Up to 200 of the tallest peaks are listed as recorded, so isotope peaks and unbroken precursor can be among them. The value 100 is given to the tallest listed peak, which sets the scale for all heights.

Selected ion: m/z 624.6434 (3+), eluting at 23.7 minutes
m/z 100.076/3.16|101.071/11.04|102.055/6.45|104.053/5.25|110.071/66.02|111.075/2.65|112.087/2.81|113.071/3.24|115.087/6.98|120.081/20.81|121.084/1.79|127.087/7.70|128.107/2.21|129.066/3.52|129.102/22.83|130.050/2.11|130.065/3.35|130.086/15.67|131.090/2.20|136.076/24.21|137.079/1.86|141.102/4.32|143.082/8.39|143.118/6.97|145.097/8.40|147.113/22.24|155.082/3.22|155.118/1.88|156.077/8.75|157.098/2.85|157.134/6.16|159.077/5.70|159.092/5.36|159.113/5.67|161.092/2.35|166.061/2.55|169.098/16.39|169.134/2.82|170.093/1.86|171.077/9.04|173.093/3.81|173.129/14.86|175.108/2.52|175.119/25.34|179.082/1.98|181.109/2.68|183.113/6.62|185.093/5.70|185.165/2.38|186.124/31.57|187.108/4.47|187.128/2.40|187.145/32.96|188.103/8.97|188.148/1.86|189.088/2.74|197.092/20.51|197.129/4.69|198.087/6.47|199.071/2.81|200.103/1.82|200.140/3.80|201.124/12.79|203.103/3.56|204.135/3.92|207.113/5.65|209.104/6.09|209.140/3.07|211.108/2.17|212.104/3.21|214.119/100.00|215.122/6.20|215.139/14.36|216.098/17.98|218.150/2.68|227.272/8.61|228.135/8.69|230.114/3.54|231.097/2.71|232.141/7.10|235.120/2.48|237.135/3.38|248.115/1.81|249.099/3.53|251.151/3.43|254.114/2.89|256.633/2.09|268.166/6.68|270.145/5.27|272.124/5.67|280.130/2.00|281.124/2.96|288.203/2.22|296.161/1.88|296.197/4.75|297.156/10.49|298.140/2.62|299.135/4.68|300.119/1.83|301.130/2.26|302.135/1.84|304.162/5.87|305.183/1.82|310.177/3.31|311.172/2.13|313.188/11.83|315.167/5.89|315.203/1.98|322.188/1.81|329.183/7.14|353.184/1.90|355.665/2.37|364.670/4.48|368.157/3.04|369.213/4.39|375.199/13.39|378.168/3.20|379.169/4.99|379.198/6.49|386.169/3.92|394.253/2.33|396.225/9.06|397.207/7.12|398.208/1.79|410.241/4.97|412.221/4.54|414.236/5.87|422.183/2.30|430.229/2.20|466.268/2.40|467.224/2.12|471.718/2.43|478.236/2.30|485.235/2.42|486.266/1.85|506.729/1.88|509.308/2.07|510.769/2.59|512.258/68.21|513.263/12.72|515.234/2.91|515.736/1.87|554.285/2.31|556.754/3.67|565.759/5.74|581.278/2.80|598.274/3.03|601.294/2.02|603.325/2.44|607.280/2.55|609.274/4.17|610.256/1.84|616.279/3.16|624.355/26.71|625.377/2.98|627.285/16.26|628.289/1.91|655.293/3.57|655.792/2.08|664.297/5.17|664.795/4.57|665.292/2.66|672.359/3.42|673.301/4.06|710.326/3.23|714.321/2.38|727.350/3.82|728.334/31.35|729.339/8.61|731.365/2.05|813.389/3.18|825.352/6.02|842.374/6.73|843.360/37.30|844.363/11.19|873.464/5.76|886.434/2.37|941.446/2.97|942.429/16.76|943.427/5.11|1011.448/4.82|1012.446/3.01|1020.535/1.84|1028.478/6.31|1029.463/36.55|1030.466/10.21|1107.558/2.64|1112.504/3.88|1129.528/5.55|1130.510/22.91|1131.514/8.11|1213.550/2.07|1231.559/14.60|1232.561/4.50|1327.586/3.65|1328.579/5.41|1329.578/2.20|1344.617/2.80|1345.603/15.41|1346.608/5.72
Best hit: VNVTINTTSVDTN[Deamidated]HAER
Probability: 0.99
Next best: none
Elemental formula: C76H126N24O31; Theoretical neutral mass: 1870.9021 Da; Measured neutral mass: 1870.908 Da; Order not fixed by the main ion series: V1-N2
Interpreted peaks: imm. E at 102.055 | imm. H at 110.071 | imm. H M+1 at 111.075 | imm. R-NH3 at 112.087 | int. SV-CO at 159.113 | int. TS-CO at 161.092 | int. SV-H2O at 169.098 | int. TS-H2O at 171.077 | int. VT-CO at 173.129 | int. TT-CO at 175.108 | y1 at 175.119 | int. HA-CO at 181.109 | int. VT-H2O at 183.113 | int. TT-H2O at 185.093 | a2 at 186.124 | int. SV at 187.108 | a2 M+1 at 187.128 | int. TI-CO at 187.145 | y3++ at 188.103 | int. TI-CO M+1 at 188.148 | int. TS at 189.088 | b2-NH3 at 197.092 | int. TI-H2O at 197.129 | int. NT-H2O at 198.087 | int. IN-CO at 200.140 | int. VT at 201.124 | int. TT at 203.103 | int. HA at 209.104 | b2 at 214.119 | b2 M+1 at 215.122 | int. TI at 215.139 | int. NT at 216.098 | int. IN at 228.135 | y4++ at 256.633 | b3-NH3 at 296.161 | int. NVT-H2O at 297.156 | int. SVD at 302.135 | y2 at 304.162 | int. TIN-H2O at 311.172 | b3 at 313.188 | int. NVT at 315.167 | int. TIN at 329.183 | y6-H2O++ at 355.665 | y6++ at 364.670 | y3 at 375.199 | b4-H2O at 396.225 | b4-NH3 at 397.207 | b4-NH3 M+1 at 398.208 | b4 at 414.236 | y7++ at 422.183 | int. TINT at 430.229 | y8++ at 471.718 | b5-H2O at 509.308 | y4 at 512.258 | y4 M+1 at 513.263 | y9++ at 515.234 | y9++ M+1 at 515.736 | y10-H2O++ at 556.754 | y10++ at 565.759 | y11-H2O++ at 607.280 | y5-H2O at 609.274 | y5-NH3 at 610.256 | y11++ at 616.279 | y5 at 627.285 | y5 M+1 at 628.289 | y12-H2O++ at 664.297 | y12-H2O++ M+1 at 664.795 | y12-H2O++ M+2 at 665.292 | y12++ at 673.301 | y6-H2O at 710.326 | y6 at 728.334 | y6 M+1 at 729.339 | y7-H2O at 825.352 | y7 at 843.360 | y7 M+1 at 844.363 | y8 at 942.429 | y8 M+1 at 943.427 | y9-H2O at 1011.448 | y9-H2O M+1 at 1012.446 | y9 at 1029.463 | y9 M+1 at 1030.466 | y10-H2O at 1112.504 | y10 at 1130.510 | y10 M+1 at 1131.514 | y11-H2O at 1213.550 | y11 at 1231.559 | y11 M+1 at 1232.561 | y12-H2O at 1327.586 | y12-NH3 at 1328.579 | y12-NH3 M+1 at 1329.578 | y12 at 1345.603 | y12 M+1 at 1346.608

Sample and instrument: Digestion protease: trypsin. MS/MS fragmentation: HCD.